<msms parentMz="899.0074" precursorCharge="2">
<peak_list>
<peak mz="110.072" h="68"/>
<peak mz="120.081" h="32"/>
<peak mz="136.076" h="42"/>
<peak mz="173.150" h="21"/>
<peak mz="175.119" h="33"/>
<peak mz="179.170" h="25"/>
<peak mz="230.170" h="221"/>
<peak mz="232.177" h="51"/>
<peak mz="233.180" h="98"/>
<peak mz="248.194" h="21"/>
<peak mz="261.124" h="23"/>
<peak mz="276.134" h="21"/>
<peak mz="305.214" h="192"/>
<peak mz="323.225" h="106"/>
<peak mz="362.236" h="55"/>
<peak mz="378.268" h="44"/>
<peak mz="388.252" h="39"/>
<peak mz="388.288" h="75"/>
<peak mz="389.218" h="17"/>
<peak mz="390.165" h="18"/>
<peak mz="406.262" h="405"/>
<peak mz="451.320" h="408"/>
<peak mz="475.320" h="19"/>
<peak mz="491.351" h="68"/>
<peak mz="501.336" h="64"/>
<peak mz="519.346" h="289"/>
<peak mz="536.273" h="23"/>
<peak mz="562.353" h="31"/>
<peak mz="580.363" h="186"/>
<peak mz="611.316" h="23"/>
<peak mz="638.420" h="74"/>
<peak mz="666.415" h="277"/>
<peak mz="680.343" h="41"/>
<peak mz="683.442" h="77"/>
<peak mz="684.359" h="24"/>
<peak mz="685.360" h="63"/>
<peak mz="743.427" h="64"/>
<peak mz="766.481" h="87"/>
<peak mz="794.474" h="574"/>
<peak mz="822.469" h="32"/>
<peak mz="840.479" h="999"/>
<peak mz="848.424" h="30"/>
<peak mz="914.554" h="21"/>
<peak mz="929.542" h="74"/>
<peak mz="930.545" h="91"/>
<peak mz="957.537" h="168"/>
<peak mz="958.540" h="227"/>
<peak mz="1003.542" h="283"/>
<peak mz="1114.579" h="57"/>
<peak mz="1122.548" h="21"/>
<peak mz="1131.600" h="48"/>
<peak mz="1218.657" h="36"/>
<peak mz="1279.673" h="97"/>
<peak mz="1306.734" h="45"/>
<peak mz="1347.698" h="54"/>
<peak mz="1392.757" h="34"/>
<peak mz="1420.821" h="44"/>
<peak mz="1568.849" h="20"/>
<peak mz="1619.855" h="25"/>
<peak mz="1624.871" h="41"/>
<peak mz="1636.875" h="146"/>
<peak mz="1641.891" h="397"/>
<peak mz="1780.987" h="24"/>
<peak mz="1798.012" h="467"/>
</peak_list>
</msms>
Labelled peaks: y_4 = 840.48, b_4 = 794.47, y_1 = 451.32, b_1 = 406.26, b_2 = 519.35, y_5 = 1003.54, b_3 = 666.42, intact tag = 305.21, y_2 = 580.36, b_5 = 957.54, a_4 = 766.48, a_3 = 638.42, a_5 = 929.54, a_2 = 491.35, y_3 = 743.43, b_2-H2O = 501.34, y_6-NH3 = 1114.58, y_6 = 1131.60, a_1 = 378.27, imm Y = 136.08, y_4-H2O = 822.47, imm F = 120.08, y_2-H2O = 562.35, YP internal = 261.12, FQ internal = 276.13, PYE internal = 390.17, IFQ internal = 389.22
Ranked matches:
1. (tmtpro)-TIFQYPYEK(tmtpro), 99%
Modifications: a TMTpro tag on the N-terminus and a TMTpro tag on K9
Chemical formula: C74[13C]14H131N13[15N]4O22
Calculated mass: 1796.0006 Da
Intensity explained: 61%
Bond coverage: 8 of 8
Organism: Python bivittatus

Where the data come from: Organism: Python bivittatus. Recorded for this sample: material: heart ventricle tissue; mixed: pooled feeding timepoints (TMT multiplex). Proteins were digested with trypsin. Data were collected on Q Exactive HF-X. Fragment peaks have been charge-reduced to 1+ wherever their charge could be determined.